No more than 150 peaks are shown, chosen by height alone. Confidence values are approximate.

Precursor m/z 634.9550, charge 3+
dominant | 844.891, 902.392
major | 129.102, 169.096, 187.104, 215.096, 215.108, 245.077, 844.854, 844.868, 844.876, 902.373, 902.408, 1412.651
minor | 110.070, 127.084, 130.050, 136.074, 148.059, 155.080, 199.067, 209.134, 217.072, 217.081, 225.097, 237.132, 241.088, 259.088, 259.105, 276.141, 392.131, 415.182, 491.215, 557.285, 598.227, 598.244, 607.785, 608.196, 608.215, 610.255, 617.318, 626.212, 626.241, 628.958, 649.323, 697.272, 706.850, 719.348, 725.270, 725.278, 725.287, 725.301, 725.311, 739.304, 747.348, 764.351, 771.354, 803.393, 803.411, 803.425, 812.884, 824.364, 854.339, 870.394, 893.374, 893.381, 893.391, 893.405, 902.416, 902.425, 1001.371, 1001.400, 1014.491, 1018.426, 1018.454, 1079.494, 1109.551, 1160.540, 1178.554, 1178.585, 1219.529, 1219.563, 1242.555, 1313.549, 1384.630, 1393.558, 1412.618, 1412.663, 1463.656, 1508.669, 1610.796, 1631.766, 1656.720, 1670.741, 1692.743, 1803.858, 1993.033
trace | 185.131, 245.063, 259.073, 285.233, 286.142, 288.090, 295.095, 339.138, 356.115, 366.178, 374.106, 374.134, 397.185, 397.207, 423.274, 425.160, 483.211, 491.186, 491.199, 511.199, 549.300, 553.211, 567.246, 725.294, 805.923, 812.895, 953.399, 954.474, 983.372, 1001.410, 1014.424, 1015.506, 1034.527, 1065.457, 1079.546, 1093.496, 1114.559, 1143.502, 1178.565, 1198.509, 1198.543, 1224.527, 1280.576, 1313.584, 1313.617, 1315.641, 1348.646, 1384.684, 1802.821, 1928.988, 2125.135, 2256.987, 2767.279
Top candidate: VDGDNSHVEM[+15.9949]KLAVDEE - confident, 99%
Modifications: oxidation on M10 | Molecular formula: C77H123N21O33S | Mass error: +6.2 ppm | Explained intensity: 22% | Backbone bonds with an ion: 9 of 16 | Source protein: Transferrin receptor protein 1 (TFRC, P02786) | Protein positions: 29-45
Peak identities:
- Imm-H, 110.070
- y1-18, 130.050
- y1, 148.059
- int. AVD, 286.142
- int. NSH, 339.138
- int. HVE, 366.178
- int. GDNS, 374.134
- y3, 392.131
- int. AVDE, 415.182
- y4, 491.199
- b7, 725.287
- y7, 803.411
- y15-64^2, 812.884
- b8, 824.364
- y15^2, 844.876
- y16-64^2, 870.394
- y16-18^2, 893.381
- y16^2, 902.392
- b9, 953.399
- y9-64, 1015.506
- y9, 1079.494
- y10-64, 1114.559
- y10-18, 1160.540
- y10, 1178.554
- b13-64, 1348.646
- y12-18, 1384.630
- b13, 1412.651
- y15-18, 1670.741

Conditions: This one is from Homo sapiens. Experimental condition: run type: fraction series; strain: IHW09013; material: HLA-homozygous B lymphoblastoid cells; medium: RPMI with 15% fetal bovine serum and sodium pyruvate; extract: HLA-DQ-bound peptides (SPVL3 antibody affinity eluate); fraction: RP-HPLC fraction 19. The spectra come from peptides that were not subjected to protease digestion. The spectra were recorded on TripleTOF 5600.